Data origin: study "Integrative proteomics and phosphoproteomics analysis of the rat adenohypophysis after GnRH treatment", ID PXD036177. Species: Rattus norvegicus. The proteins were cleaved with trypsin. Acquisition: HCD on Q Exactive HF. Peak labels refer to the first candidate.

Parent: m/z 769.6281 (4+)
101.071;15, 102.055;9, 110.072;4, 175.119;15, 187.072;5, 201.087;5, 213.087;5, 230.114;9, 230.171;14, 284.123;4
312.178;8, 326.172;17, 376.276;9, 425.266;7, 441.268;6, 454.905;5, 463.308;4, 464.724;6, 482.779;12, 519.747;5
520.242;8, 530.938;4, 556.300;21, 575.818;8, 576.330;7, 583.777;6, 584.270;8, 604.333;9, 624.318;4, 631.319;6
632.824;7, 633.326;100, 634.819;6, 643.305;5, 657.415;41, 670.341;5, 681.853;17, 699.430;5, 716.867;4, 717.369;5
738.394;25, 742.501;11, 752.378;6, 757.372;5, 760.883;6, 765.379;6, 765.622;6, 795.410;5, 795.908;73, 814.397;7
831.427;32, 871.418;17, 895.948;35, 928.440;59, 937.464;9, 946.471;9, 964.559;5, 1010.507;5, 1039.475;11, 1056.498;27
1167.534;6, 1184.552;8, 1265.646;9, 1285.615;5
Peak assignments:
| m/z | ion |
|---|---|
| 175.119 | y1 |
| 312.178 | y2 |
| 556.300 | y4 |
| 670.341 | y5 |
| 757.372 | y6 |
| 814.397 | y7 |
| 871.418 | y8 |
| 928.440 | y9 |
| 464.724 | y9 2+ |
| 1056.498 | y10 |
| 1184.552 | y11 |
| 1285.615 | y12 |
| 643.305 | y12 2+ |
| 425.266 | b3 2+ |
| 964.559 | b4 |
| 482.779 | b4 2+ |
| 1265.646 | b7 |
| 633.326 | b7 2+ |
| 681.853 | b8 2+ |
| 738.394 | b9 2+ |
| 795.908 | b10 2+ |
| 831.427 | b11 2+ |
| 895.948 | b12 2+ |
| 946.471 | b13 2+ |
| 1010.507 | b14 2+ |
| 1039.475 | y10-NH3 |
| 519.747 | y10-H2O 2+ |
| 520.242 | y10-NH3 2+ |
| 1167.534 | y11-NH3 |
| 583.777 | y11-H2O 2+ |
| 584.270 | y11-NH3 2+ |
| 624.318 | b7-H2O 2+ |
| 937.464 | b13-H2O 2+ |
| 187.072 | GE internal |
| 201.087 | AE internal |
| 213.087 | DP internal |
| 230.114 | TQ internal |
| 326.172 | DPL internal |
| 101.071 | immonium Q |
| 102.055 | immonium E |
| 110.072 | immonium H |
| 230.171 | whole tag |
Match: (tmt)-K(tmt)FDDGEDPLDAETQQGGGSNPFHR
Est. probability: 99%
Chemical formula: C126[13C]8H201N35[15N]2O46; Intensity explained: 80%; Cleavages seen: 18 of 23; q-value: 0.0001; Order not fixed by the main ion series: K1-D3, G5-D7, P21-F22